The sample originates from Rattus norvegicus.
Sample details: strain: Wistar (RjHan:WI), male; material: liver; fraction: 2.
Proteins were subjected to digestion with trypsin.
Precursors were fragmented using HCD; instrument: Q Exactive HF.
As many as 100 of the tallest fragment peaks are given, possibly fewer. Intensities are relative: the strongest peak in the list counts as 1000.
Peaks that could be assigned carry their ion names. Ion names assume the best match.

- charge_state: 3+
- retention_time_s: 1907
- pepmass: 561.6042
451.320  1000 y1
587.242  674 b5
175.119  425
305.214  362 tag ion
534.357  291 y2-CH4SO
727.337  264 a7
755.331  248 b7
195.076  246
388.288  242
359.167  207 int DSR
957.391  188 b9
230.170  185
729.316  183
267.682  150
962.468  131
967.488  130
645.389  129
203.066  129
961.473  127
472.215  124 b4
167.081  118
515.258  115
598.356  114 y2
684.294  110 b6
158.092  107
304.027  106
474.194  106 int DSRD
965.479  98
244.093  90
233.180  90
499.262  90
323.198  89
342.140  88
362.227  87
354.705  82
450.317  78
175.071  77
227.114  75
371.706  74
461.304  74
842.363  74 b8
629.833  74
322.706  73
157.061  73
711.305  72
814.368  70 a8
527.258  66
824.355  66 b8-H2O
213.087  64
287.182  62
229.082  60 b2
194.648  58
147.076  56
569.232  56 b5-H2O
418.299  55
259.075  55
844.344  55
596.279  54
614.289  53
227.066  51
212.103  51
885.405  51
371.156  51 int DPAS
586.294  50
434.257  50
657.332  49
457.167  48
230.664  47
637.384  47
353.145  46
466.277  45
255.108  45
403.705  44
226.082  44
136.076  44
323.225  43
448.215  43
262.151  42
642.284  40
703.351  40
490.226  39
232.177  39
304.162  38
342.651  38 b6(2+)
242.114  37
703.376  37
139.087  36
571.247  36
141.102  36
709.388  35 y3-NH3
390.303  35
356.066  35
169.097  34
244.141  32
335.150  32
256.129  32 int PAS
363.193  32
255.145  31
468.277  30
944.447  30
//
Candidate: [+42.0106]-ADSRDPASDQM[+15.9949]K[+304.2071], 0.99
Modifications: acetylation on the N-terminus, oxidation on M11 and a TMTpro tag on K12; Formula: C61[13C]7H112N18[15N]2O27S; Calculated mass: 1681.7902 Da; Precursor error: +0.3 ppm; Cleavages seen: 9 of 11; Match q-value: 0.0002; Protein: Catalase (Cat, P04762); Neutral mass: 1681.791 Da; Stretches of unproven order: A1-D2, S3-R4